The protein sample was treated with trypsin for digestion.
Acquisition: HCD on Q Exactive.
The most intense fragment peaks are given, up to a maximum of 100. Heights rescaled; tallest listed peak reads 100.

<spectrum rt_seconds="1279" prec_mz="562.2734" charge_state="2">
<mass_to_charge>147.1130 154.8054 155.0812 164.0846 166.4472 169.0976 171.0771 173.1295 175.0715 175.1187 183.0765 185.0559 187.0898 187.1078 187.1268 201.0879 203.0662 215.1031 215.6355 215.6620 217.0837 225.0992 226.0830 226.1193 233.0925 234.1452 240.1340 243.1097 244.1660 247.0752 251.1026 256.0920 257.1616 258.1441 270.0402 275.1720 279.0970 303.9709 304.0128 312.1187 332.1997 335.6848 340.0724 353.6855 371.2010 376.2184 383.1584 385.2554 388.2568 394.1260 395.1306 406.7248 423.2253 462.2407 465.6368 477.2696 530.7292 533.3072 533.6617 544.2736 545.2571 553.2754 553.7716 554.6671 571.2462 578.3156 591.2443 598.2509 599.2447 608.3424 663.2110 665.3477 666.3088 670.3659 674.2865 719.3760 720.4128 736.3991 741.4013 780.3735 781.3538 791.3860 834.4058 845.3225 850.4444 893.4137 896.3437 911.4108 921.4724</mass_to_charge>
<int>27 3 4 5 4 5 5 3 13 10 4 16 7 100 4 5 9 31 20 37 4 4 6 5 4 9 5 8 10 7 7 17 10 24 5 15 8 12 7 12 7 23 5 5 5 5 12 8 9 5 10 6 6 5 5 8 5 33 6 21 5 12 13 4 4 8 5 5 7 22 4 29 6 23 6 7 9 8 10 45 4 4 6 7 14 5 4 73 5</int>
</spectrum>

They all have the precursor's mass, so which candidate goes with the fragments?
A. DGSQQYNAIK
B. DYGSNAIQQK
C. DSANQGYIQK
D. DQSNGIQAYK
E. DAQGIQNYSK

It is C, DSANQGYIQK. b and y ions matched: 3 for A, 4 for B, 8 for C, 1 for D and 2 for E.

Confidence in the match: 0.99
Interpreted peaks:
y1 +K	147.11
y2 +Q	275.17
y3 +I	388.26
y5 +GY	608.34
y6 +Q	736.40
y7 +N	850.44
y8 +A	921.47
b2 +DS	203.07
y2-H2O	257.16
y2-NH3	258.14
y4-H2O	533.31
y6-NH3	719.38
b2-H2O	185.06
b3-H2O	256.09
a2	175.07
Probable co-eluting peptide: DVMDSTTTQK (2+), giving b2 215.10, y3 376.22, y4 477.27, y5 578.32, y6 665.35, y7 780.37, y8 911.41